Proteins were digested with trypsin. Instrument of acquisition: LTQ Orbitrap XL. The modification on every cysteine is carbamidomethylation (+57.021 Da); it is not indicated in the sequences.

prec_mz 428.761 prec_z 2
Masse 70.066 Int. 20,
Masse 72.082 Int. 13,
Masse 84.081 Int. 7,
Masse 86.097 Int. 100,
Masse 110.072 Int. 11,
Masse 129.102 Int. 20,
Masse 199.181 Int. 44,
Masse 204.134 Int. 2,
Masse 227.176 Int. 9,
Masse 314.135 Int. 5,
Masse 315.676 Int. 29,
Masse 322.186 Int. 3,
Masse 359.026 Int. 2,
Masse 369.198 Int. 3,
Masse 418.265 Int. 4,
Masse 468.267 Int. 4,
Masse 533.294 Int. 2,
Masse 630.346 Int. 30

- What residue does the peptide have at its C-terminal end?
  K, lysine.

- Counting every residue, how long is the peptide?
  Number of residues: 8.

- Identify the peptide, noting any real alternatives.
  LLPDTLGK
P(correct): 99%

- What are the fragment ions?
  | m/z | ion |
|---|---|
| 204.13 | y2 |
| 418.27 | y4 |
| 533.29 | y5 |
| 630.35 | y6 |
| 315.68 | y6++ |
| 227.18 | b2 |
| 129.10 | y1-H2O |
| 199.18 | a2 |
| 314.14 | internal PDT |
| 70.07 | immonium P |
| 84.08 | immonium K-NH3 |
| 86.10 | immonium L/I |